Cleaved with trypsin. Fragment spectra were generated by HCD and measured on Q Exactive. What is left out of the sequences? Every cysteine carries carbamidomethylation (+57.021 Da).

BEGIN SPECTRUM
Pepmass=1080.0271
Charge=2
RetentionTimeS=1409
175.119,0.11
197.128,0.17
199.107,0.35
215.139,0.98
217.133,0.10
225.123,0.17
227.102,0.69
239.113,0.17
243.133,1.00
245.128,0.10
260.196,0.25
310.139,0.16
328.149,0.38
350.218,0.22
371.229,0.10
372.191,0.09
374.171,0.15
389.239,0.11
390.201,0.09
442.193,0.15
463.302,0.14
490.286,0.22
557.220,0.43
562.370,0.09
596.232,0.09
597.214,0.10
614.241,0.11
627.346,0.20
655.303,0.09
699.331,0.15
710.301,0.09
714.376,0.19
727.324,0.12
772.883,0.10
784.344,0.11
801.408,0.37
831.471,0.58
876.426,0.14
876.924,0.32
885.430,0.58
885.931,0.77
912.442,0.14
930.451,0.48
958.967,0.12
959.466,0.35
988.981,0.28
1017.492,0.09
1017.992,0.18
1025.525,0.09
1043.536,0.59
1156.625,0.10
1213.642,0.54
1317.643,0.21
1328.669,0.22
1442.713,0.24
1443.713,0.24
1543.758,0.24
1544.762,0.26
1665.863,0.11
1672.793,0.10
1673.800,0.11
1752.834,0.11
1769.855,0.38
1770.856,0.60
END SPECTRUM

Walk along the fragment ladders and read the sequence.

The precursor ion (m/z 1080.0271, charge 2+) has a neutral mass of 2158.040 Da.

y series, read from the C-terminus, beginning at water plus a proton (19.018):
y2 260.196: +241.178 = maybe K + L/I; order not shown
y3 389.239: +129.043 = E
y4 490.286: +101.047 = T
y5 627.346: +137.060 = H
y6 714.376: +87.030 = S
y7 801.408: +87.032 = S
y8 930.451: +129.043 = E
y9 1043.536: +113.085 = L/I
y10 1156.625: +113.089 = L/I
y11 1213.642: +57.017 = G
y12 1328.669: +115.027 = D
y13 1442.713: +114.044 = N
y14 1543.758: +101.045 = T
y15 1672.793: +129.035 = E
y16 1769.855: +97.062 = P
Step from the last y ion to MH+: 389.19 = residues not identified by this step

b series, N-terminal end first, starting from the mass of a proton (1.007):
b2 243.133: +242.126 = maybe E + L/I, or K + N; order not shown
b3 390.201: +147.068 = F

Partial sequence: {242.126}FPETNDGLLESSHTE{241.178}. Each L may be isoleucine.

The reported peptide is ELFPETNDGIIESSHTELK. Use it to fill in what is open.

Gap 242.126 -> EL (242.127)
Gap 241.178 -> LK (241.179)
Whole peptide: calculated 2158.043 Da, measured 2158.040.

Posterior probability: 0.99
What each peak is:
243.133 → b2
215.139 → a2
885.931 → y16++ isotope
227.102 → internal PE
1770.856 → y16 isotope
1043.536 → y9
885.430 → y16++
1213.642 → y11
930.451 → y8
557.220 → internal PETND
328.149 → internal PET
1769.855 → y16
801.408 → y7
199.107 → internal PE-CO
1544.762 → y14 isotope
260.196 → y2
1442.713 → y13
1443.713 → y13 isotope
1543.758 → y14
1328.669 → y12
490.286 → y4
627.346 → y5
714.376 → y6
239.113 → internal HT
225.123 → b2-H2O
310.139 → internal PET-H2O
699.331 → b6-H2O
442.193 → internal PETN
374.171 → internal FPE
876.426 → y16-H2O++
912.442 → y8-H2O
958.967 → y17++
1673.800 → y15 isotope
389.239 → y3
614.241 → internal PETNDG
245.128 → internal FP
1156.625 → y10
217.133 → internal FP-CO
371.229 → y3-H2O
1672.793 → y15
372.191 → b3-H2O
390.201 → b3
1025.525 → y9-H2O